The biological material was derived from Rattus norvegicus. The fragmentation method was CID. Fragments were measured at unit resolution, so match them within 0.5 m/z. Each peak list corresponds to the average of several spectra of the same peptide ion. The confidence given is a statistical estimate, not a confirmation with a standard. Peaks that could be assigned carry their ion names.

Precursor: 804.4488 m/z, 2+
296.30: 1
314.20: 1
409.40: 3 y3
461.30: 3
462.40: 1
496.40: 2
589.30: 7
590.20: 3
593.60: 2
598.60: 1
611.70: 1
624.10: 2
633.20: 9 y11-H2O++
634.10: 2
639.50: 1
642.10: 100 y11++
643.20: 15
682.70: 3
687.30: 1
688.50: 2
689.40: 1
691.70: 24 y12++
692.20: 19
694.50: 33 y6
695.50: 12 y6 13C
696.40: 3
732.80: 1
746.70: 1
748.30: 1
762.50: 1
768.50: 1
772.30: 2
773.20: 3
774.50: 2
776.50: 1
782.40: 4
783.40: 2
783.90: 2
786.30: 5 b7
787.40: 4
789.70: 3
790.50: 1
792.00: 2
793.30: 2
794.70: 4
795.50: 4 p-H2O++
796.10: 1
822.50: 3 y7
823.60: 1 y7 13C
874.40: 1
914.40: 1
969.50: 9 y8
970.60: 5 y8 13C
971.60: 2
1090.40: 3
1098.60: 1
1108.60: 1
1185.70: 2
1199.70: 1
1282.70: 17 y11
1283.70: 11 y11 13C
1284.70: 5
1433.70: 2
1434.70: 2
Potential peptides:
1. LIVPSEFKPTSPHR: very high
PTMs: none; Protein match: Electrogenic sodium bicarbonate cotransporter 1 (Slc4a4, Q9JI66); Protein positions: 753-766; Species: Rattus norvegicus; Order not fixed by the main ion series: P4-E6, P9-S11, P12-R14